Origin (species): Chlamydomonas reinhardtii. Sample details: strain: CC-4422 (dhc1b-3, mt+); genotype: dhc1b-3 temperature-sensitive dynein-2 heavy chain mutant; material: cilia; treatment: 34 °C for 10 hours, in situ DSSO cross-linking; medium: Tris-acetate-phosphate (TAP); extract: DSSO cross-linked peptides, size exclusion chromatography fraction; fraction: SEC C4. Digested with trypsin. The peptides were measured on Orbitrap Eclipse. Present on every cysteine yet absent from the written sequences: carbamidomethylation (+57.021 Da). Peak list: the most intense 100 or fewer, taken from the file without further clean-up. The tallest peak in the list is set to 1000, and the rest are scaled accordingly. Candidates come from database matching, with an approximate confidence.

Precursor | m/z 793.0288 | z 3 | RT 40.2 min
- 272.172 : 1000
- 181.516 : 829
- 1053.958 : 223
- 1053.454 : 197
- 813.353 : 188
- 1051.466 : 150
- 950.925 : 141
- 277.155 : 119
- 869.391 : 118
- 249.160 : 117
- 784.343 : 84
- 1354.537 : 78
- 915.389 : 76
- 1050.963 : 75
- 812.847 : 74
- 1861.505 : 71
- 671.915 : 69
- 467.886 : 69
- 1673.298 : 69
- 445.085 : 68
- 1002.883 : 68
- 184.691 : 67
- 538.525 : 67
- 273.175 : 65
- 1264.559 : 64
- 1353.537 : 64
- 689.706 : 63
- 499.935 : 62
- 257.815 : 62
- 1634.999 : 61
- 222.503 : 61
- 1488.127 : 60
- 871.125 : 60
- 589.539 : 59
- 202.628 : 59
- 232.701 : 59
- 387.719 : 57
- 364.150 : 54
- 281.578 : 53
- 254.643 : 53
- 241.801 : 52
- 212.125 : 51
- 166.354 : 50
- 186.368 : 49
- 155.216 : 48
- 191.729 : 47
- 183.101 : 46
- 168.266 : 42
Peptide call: IYAEYLGGAVTCDAHHMTDPR (probable)
Mods: only the fixed ones | Theoretical neutral mass: 2376.0627 Da | Precursor error: +0.8 ppm | Share of listed intensity explained: 45% | Protein's organism: Chlamydomonas reinhardtii | Order not fixed by the main ion series: I1-Y2, A3-E4, G8-D19, P20-R21
Labelled peaks:
249.160	a2
272.172	y2
273.175	y2 13C
277.155	b2
364.150	internal-YAE
784.343	y14++
812.847	y15++
869.391	y16++
950.925	y17++
1050.963	y19++
1051.466	y19++ 13C
1053.454	b19++
1053.958	b19++ 13C